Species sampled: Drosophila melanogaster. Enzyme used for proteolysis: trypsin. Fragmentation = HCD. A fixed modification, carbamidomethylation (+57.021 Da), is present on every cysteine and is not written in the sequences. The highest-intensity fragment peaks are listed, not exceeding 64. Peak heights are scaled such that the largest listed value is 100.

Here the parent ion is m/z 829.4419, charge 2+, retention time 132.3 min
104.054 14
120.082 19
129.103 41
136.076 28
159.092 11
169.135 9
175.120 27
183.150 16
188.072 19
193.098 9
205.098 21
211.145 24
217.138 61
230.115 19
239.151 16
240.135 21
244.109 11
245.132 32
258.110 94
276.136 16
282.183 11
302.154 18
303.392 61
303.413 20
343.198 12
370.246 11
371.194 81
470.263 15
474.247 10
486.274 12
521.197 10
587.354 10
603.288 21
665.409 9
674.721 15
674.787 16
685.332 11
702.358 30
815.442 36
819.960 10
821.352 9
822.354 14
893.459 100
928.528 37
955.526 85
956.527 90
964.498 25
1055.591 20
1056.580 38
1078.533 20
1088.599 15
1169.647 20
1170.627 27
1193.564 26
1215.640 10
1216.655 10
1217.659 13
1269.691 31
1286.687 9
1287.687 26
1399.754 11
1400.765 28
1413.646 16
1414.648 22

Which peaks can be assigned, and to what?
159.092: imm W
175.120: y1
244.109: b2
343.198: internal-TLQ
474.247: y4
603.288: y5
685.332: y6-NH3
702.358: y6
815.442: y7
928.528: y8
956.527: b9
1055.591: b10
1056.580: y9

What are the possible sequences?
{"GWGSTLQLLVENQGR": "99%"}

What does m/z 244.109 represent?
m/z 244.109 is assigned as b2, that is, the first 2 residues (GW), charge 1+.

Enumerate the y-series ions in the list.
y1, y4, y5, y6, y7, y8 and y9.